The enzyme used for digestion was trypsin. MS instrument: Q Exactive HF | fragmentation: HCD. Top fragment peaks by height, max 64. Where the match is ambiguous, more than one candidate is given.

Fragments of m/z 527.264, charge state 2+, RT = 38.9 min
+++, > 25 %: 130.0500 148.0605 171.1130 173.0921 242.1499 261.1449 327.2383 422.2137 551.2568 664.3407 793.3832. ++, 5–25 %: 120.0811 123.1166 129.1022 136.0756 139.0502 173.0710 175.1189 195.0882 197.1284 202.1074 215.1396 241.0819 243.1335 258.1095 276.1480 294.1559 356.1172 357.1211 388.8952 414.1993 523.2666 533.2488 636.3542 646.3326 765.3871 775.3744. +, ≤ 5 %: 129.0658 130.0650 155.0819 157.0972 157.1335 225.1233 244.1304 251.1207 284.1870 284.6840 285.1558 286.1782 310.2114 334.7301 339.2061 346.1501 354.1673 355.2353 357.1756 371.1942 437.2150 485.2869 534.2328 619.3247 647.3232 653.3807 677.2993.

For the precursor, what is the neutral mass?
1052.513 Da, found by subtracting 1.00728 from the m/z and multiplying the difference by 2.

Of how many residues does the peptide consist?
9 residues.

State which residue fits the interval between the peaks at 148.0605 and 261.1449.
Gap of 113.0844 observed, consistent with residue mass 113.0841 for leucine or isoleucine (L/I).

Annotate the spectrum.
[(148.0605, "y1"), (261.1449, "y2"), (195.0882, "b2"), (294.1559, "b3"), (422.2137, "b4"), (551.2568, "b5"), (664.3407, "b6"), (793.3832, "b7"), (130.0500, "y1-18"), (243.1335, "y2-18"), (276.1480, "b3-18"), (533.2488, "b5-18"), (534.2328, "b5-17"), (646.3326, "b6-18"), (775.3744, "b7-18"), (765.3871, "a7"), (129.1022, "internal GV-28"), (157.0972, "internal GV"), (258.1095, "internal QE"), (285.1558, "internal GVQ"), (357.1756, "internal VQE"), (371.1942, "internal QEL"), (414.1993, "internal GVQE")]

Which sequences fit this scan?
HGVQELEIE
Est. probability: 0.99